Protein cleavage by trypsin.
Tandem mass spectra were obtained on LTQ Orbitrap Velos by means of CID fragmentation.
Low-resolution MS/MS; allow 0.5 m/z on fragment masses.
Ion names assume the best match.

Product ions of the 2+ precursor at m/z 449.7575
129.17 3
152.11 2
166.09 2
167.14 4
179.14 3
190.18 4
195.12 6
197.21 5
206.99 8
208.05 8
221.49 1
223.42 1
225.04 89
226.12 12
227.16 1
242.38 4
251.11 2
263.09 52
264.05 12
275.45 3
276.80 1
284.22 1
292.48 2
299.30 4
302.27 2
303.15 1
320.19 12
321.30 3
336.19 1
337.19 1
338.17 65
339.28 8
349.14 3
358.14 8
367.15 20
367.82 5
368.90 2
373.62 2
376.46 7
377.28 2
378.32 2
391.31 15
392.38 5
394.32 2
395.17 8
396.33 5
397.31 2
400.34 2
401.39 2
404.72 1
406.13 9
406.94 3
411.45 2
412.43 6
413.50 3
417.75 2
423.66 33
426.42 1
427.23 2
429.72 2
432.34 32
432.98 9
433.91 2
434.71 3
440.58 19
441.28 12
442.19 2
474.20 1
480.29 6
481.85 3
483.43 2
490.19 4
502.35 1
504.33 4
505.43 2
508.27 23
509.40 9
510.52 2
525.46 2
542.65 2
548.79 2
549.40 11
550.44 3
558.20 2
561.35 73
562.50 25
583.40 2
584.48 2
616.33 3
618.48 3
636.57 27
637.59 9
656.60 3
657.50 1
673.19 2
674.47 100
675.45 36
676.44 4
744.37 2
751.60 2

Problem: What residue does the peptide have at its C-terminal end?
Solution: F, phenylalanine.

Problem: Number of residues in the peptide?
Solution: Number of residues: 8.

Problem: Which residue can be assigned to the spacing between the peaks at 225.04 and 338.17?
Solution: The spacing of 113.13 matches leucine or isoleucine (L/I), whose residue mass is 113.08.

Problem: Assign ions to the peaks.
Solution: [(206.99, "b2-H2O+"), (208.05, "b2-NH3+"), (225.04, "b2+"), (263.09, "y2+"), (320.19, "b3-H2O+"), (338.17, "b3+"), (367.15, "a4+ or b7++"), (391.31, "y3+"), (392.38, "y3+ M+1"), (395.17, "b4+"), (406.13, "y7++"), (440.58, "precursor-H2O++"), (480.29, "a5+"), (490.19, "b5-H2O+"), (504.33, "y4+"), (508.27, "b5+"), (509.40, "b5+ M+1"), (561.35, "y5+"), (562.50, "y5+ M+1"), (674.47, "y6+"), (675.45, "y6+ M+1")]

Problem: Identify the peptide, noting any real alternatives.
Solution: {"SHLGLKPF": 0.99}

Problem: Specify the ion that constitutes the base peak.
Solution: Ion: y6+. m/z: 674.47. Corresponds to the last 6 residues (LGLKPF), charge 1+.

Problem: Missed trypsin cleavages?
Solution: No missed sites.